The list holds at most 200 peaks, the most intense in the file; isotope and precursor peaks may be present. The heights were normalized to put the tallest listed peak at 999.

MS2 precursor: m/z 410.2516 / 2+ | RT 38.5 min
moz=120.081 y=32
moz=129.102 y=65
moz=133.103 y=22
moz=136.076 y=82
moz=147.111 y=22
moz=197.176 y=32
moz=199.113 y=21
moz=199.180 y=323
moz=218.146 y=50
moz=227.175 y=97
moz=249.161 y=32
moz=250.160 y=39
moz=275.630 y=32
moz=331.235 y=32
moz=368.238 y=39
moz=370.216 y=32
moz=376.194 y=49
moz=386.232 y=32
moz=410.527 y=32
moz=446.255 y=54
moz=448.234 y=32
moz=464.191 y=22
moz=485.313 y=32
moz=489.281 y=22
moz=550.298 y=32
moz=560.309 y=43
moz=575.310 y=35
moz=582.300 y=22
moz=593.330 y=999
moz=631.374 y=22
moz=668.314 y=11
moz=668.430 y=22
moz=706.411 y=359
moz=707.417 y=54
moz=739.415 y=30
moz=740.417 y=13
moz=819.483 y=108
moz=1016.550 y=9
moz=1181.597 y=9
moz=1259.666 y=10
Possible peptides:
1. LLFDLAK [0.99]
Mods: none; Formula: C40H66N8O10; Precursor error: -1.9 ppm; Share of listed intensity explained: 71%; Cleavages seen: 6 of 6; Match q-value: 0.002; Neutral mass: 818.489 Da; Residues the ladder does not order: none
Fragment annotation:
120.08  F immonium
129.10  y1-H2O
147.11  y1
199.18  a2
218.15  y2
227.18  b2
331.24  y3
446.26  y4
575.31  y5-H2O
593.33  y5
706.41  y6
707.42  y6 isotope

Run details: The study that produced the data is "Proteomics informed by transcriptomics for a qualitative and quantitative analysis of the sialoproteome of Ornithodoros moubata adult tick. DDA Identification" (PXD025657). The sample was sourced from Ornithodoros moubata. Saliva pooled per sample, in-solution trypsin digestion after DTT reduction and iodoacetamide alkylation; nanoLC C18 gradient 7-40% ACN over 45 min; TripleTOF 6600+ in DDA positive mode. The sample: material: saliva; time: adult. Proteolysis was carried out with trypsin. Instrument of acquisition: TripleTOF 6600.